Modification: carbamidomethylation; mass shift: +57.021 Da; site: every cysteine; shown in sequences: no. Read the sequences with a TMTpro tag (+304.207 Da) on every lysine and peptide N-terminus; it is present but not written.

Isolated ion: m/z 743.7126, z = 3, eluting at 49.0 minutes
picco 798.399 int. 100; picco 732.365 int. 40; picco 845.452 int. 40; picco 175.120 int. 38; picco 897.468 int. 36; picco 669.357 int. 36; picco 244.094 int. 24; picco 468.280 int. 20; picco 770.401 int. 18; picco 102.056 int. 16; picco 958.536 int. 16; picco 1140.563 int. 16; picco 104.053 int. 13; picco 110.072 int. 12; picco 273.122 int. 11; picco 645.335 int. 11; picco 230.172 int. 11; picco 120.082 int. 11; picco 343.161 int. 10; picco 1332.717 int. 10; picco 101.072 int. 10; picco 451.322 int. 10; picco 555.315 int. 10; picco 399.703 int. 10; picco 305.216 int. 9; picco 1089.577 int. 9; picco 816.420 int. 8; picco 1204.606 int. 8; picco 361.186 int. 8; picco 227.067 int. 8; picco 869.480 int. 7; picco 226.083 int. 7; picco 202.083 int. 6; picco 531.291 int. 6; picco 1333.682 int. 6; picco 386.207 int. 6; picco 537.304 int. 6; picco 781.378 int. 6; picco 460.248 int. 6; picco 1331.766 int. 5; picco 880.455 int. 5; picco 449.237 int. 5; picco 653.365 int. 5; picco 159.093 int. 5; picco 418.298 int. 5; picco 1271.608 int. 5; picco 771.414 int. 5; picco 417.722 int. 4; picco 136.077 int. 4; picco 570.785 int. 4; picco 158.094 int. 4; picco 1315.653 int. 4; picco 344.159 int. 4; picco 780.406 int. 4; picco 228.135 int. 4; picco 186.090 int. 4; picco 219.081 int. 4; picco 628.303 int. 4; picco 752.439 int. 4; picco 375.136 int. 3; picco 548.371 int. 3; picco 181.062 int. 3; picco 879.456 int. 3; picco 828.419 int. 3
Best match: YSNEVQDMILSNAVADR, probability 0.99
Monoisotopic mass: 2228.1068 Da
Matched intensity: 77%
Bond coverage: 14 of 16
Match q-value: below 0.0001
Organism: Mus musculus
Order not shown by the fragments: A13-V14, A15-D16
Fragment matches: 101.072: immonium Q; 102.056: immonium E; 104.053: immonium M; 136.077: immonium Y; 158.094: y1-NH3+; 175.120: y1+; 186.090: internal-NA; 202.083: internal-SN; 226.083: internal-NE-H2O; 228.135: internal-VQ; 244.094: internal-NE; 273.122: y2-NH3+; 305.216: intact tag; 343.161: internal-NEV; 344.159: y3-NH3+; 361.186: y3+; 375.136: internal-QDM; 386.207: internal-LSNA; 468.280: b1+; 531.291: y5+; 537.304: b2-H2O+; 555.315: b2+; 628.303: y6-NH3+; 645.335: y6+; 669.357: b3+; 732.365: y7+; 770.401: a4+; 781.378: b4-NH3+; 798.399: b4+; 828.419: y8-NH3+; 845.452: y8+; 879.456: b5-H2O+; 897.468: b5+; 958.536: y9+; 1089.577: y10+; 1140.563: b7+; 1204.606: y11+

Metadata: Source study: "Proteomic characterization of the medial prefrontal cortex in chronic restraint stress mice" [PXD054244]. This one is from Mus musculus. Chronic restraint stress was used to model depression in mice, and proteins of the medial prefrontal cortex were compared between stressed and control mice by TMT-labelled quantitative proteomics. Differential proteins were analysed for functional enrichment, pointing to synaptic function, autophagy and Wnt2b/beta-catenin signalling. Sample conditions: material: medial prefrontal cortex. Enzyme: trypsin. The mass spectrometer used for acquisition was Orbitrap Fusion Lumos.